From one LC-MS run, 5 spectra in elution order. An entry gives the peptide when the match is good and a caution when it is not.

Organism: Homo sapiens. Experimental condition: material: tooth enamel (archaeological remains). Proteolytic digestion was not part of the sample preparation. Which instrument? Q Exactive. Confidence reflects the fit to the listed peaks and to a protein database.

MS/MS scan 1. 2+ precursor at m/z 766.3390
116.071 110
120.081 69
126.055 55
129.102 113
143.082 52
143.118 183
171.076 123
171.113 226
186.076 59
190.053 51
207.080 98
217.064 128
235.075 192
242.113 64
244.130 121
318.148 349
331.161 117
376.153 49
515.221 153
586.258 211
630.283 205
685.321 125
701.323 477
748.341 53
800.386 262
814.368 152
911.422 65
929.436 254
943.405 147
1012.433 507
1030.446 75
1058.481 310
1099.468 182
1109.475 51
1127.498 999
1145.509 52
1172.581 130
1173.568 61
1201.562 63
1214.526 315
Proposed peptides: not identified
Precursor neutral mass: 1530.663 Da

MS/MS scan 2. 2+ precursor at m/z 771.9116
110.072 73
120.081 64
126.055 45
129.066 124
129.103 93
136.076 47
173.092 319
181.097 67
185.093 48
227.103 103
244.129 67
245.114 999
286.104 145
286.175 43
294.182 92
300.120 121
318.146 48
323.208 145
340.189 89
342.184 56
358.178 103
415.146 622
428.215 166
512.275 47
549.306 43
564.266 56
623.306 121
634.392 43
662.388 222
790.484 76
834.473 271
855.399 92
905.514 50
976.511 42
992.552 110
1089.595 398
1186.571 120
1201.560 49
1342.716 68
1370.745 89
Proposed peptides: {"[Gln->pyro-Glu]-QVAPSDKPPKPELPG": "speculative, 35%", "something unlisted": "fair, 65%"}
Precursor neutral mass: 1541.809 Da
Ions assigned: 173.09 [y2]; 286.18 [y3]; 512.28 [y5]; 834.47 [y8]; 1370.75 [b13]

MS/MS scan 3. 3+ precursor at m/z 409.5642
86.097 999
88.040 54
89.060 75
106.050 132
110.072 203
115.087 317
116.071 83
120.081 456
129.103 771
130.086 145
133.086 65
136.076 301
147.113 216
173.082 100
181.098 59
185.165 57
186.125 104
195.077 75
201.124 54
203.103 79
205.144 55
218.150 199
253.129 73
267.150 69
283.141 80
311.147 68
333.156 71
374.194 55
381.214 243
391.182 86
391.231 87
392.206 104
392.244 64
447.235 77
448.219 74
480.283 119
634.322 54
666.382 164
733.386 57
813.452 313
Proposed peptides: {"LDGKFSVVYAK": "firm, 99%"}
Elemental formula: C58H91N13O16 | Intensity explained: 65% | Precursor neutral mass: 1225.671 Da
Ions assigned: 86.10 [imm L/I]; 88.04 [imm D]; 120.08 [imm F]; 129.10 [y1-H2O]; 130.09 [y1-NH3]; 136.08 [imm Y]; 147.11 [y1]; 186.13 [internal-GK]; 201.12 [a2]; 218.15 [y2]; 381.21 [y3]; 448.22 [internal-DGKF]; 480.28 [y4]; 666.38 [y6]; 813.45 [y7]

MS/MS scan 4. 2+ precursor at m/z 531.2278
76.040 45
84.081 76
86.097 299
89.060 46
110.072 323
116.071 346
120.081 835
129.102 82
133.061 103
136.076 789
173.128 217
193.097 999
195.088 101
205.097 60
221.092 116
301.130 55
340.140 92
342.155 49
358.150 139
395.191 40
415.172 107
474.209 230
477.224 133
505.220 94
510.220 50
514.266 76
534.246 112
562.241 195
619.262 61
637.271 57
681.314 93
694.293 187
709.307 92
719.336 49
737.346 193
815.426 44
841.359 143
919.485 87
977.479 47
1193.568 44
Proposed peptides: {"GYFGYHGFGG": "firm, 98%"}
Elemental formula: C52H60N12O13 | Intensity explained: 64% | Precursor neutral mass: 1060.441 Da
Ions assigned: 76.04 [y1]; 110.07 [imm H]; 120.08 [imm F]; 133.06 [y2]; 136.08 [imm Y]; 193.10 [a2]; 195.09 [internal-HG]; 205.10 [internal-FG]; 221.09 [b2]; 301.13 [internal-YH]; 342.16 [internal-HGF]; 358.15 [internal-GYH]; 415.17 [internal-GYHG]; 474.21 [y5]; 505.22 [internal-FGYH]; 637.27 [y6]; 694.29 [y7]; 841.36 [y8]

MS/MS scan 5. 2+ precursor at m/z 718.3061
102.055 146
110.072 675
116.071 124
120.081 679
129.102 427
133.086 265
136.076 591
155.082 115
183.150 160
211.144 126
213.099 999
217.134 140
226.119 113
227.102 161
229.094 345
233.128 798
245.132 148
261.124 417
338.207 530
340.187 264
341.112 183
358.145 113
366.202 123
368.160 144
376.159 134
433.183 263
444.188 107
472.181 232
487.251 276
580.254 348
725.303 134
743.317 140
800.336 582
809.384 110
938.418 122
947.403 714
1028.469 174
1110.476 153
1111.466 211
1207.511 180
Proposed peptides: {"GGNPYFGYFGYHG": "firm, 99%"}
Elemental formula: C70H82N16O18 | Intensity explained: 63% | Precursor neutral mass: 1434.598 Da
Ions assigned: 110.07 [imm H]; 120.08 [imm F]; 136.08 [imm Y]; 213.10 [y2]; 229.09 [b3]; 233.13 [internal-PY-CO]; 261.12 [internal-PY]; 368.16 [internal-YFG]; 376.16 [y3]; 433.18 [y4]; 472.18 [b5-NH3]; 580.25 [y5]; 743.32 [y6]; 800.34 [y7]; 947.40 [y8]; 1110.48 [y9]; 1207.51 [y10]